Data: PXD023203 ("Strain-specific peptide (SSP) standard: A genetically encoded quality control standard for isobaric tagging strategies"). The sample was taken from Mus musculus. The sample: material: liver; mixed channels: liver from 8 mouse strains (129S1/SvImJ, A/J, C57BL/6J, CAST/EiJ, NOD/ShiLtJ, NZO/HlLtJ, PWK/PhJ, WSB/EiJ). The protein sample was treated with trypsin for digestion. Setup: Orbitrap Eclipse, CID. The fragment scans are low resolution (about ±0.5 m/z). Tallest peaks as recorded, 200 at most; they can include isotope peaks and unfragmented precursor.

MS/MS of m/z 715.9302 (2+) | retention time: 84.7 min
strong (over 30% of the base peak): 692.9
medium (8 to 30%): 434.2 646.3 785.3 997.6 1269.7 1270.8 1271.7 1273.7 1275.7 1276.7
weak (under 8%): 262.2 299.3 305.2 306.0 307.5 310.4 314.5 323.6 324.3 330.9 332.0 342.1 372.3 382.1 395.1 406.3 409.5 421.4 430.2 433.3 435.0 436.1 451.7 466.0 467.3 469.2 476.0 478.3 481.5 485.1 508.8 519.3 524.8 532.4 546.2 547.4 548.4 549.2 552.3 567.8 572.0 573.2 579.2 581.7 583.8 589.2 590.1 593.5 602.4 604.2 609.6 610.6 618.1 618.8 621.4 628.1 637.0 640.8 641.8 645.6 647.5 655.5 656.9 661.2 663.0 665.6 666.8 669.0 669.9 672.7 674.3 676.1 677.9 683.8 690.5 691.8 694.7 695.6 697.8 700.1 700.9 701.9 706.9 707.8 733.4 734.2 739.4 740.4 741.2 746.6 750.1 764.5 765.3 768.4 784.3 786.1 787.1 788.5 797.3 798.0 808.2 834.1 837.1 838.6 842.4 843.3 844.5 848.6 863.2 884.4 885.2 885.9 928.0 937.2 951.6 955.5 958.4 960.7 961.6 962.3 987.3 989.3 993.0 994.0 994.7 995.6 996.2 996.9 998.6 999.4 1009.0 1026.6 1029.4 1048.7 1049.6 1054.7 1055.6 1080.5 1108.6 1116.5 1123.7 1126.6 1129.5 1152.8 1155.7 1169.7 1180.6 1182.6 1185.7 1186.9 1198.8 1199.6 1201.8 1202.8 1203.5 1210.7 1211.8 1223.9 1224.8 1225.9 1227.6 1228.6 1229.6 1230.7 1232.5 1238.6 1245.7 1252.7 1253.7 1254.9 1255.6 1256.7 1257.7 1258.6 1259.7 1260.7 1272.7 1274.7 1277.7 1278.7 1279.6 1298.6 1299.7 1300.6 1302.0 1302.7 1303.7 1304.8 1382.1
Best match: (tmtpro)-EIVPVLVS(fo)SR
Certainty: possible
Close rivals: (tmtpro)-EIVPVLVSS(fo)R - possible
Neutral mass: 1429.846 Da
Fragment matches (top candidate):
ion	m/z
b1	434.2
b1 iso1	435.0
b2	547.4
b2 iso1	548.4
b3	646.3
b3 iso1	647.5
y7	785.3
y7 iso1	786.1
b5	842.4
b5 iso1	843.3
y8	884.4
b6	955.5
y9	997.6
y9 iso1	998.6